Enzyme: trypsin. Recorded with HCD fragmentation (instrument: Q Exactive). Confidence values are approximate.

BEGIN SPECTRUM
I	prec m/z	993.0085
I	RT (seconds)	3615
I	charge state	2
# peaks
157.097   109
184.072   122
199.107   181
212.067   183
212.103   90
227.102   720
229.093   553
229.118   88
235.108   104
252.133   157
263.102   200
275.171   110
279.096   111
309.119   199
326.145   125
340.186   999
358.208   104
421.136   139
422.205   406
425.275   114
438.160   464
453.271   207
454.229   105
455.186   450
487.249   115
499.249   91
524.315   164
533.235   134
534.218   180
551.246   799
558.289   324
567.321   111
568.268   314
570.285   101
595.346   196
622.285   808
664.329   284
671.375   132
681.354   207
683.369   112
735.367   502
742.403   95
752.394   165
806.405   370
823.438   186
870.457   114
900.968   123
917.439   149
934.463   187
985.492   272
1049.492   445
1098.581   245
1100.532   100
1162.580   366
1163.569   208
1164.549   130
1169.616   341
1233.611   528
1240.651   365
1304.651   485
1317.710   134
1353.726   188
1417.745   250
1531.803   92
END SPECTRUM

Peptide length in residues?
Residues: 18.

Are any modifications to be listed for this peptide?
Yes. Modification entry: oxidation on M16.

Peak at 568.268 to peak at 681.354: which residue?
The two peaks differ by 113.086; this matches leucine or isoleucine (L/I), residue mass 113.084.

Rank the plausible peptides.
NNPELLAAIDQAIAEM[Oxidation]QK
ID confidence: near certain, 99%

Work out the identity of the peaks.
340.186: internal PEL, 622.285: y5, 551.246: y4, 227.102: internal PE, 229.093: b2, 1233.611: y11, 735.367: y6, 1304.651: y12, 438.160: b4-17, 455.186: b4, 1049.492: y9, 422.205: y3, 806.405: y7, 1162.580: y10, 1240.651: y12-64, 1169.616: y11-64, 558.289: y5-64, 568.268: b5, 664.329: b6-17, 985.492: y9-64, 1417.745: y13, 1098.581: y10-64, 681.354: b6, 453.271: internal PELL, 309.119: b3-17, 595.346: internal PELLAA, 1353.726: y13-64, 934.463: y8, 823.438: b8, 212.067: b2-17, 199.107: internal PE-28, 534.218: y4-17, 752.394: b7, 917.439: y8-17, 533.235: y4-18, 671.375: y6-64, 326.145: b3, 487.249: y4-64, 870.457: y16-17(2+), 275.171: y2, 454.229: internal NPEL, 358.208: y3-64, 742.403: y7-64, 212.103: internal NP, 229.118: internal ID

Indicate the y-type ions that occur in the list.
y2, y3, y4, y5, y6, y7, y8, y9, y10, y11, y12 and y13.